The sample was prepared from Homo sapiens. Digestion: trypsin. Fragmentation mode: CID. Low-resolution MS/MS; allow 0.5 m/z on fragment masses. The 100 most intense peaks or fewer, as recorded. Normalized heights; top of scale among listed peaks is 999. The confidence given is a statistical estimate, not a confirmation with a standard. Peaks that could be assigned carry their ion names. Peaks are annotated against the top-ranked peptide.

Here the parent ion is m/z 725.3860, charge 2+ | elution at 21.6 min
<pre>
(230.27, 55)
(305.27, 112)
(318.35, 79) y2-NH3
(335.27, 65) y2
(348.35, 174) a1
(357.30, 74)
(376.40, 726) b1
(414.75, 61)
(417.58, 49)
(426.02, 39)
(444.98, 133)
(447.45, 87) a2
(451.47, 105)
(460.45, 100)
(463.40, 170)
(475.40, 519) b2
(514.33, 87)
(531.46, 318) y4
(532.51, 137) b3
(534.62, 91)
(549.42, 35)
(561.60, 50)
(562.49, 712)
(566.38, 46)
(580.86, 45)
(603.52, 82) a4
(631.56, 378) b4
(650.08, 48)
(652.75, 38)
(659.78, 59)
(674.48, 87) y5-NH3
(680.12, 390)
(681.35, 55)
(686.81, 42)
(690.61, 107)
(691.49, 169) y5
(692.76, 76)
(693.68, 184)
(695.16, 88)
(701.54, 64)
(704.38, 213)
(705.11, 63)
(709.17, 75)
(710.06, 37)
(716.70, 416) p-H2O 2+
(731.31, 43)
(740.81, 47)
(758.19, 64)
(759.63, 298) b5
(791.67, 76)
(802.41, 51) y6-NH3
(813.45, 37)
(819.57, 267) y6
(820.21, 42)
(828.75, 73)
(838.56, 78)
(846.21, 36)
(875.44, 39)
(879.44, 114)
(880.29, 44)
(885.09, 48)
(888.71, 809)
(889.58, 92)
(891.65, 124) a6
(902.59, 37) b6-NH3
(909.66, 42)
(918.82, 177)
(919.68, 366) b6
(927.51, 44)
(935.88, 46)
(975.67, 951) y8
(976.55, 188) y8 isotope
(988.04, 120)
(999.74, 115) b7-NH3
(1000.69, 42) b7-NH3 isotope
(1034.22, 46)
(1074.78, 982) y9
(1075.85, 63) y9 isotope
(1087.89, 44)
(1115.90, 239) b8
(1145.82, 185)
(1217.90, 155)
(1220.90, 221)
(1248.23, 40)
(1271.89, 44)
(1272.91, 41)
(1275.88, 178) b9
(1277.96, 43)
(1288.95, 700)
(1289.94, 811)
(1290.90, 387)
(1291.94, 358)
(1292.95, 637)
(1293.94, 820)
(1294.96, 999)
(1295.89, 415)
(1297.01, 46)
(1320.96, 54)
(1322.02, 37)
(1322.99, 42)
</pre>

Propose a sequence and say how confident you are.
(tmtpro)-AVGVQC(cam)PVC(cam)R 99%

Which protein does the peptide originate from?
E3 ubiquitin-protein ligase RNF25 (RNF25, Q96BH1), residues 193 to 202.

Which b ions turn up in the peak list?
b1, b2, b3, b4, b5, b6, b8 and b9.